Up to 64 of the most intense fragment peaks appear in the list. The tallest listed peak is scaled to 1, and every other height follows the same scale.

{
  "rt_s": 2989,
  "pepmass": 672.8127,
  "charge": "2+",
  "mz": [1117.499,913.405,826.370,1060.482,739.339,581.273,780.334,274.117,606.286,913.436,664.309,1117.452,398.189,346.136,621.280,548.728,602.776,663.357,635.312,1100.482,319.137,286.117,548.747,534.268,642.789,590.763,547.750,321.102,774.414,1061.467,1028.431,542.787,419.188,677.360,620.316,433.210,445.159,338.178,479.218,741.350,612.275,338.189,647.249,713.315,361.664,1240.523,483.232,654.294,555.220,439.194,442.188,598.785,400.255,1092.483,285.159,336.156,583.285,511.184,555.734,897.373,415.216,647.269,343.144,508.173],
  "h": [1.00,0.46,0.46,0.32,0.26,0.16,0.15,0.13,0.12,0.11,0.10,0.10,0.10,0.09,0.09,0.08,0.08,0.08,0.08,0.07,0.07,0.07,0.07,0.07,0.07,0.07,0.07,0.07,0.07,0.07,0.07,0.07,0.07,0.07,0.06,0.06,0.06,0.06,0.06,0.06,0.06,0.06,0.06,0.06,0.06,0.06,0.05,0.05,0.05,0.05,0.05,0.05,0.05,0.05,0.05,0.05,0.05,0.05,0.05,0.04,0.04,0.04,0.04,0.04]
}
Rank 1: NIGFSSGTNEYR
Estimated probability: 0.99
Molecular formula: C57H85N17O21 | Calculated mass: 1343.6106 Da | Explained intensity: 48% | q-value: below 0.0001 | From protein: Putative inorganic phosphate transporter C1683.01 (SPBC1683.01, Q9P6J9) | Protein positions: 376-387 | Stretches of unproven order: N1-I2, G7-T8, N9-E10, Y11-R12
Annotated peaks: 1117.499 [y10+], 913.405 [y8+], 826.370 [y7+], 1060.482 [y9+], 739.339 [y6+], 581.273 [y4+], 606.286 [b6+], 664.309 [parent-NH3++], 1100.482 [y10-NH3+], 338.178 [y2+], 361.664 [y6-NH3++], 285.159 [b3+]

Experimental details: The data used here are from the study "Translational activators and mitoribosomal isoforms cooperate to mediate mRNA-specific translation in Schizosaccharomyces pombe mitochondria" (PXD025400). The analysed material came from Schizosaccharomyces pombe 927. Experimental condition: material: mitochondria; extract: anti-cMyc immunoprecipitate. The protease here was trypsin. Acquisition instrument: timsTOF Pro.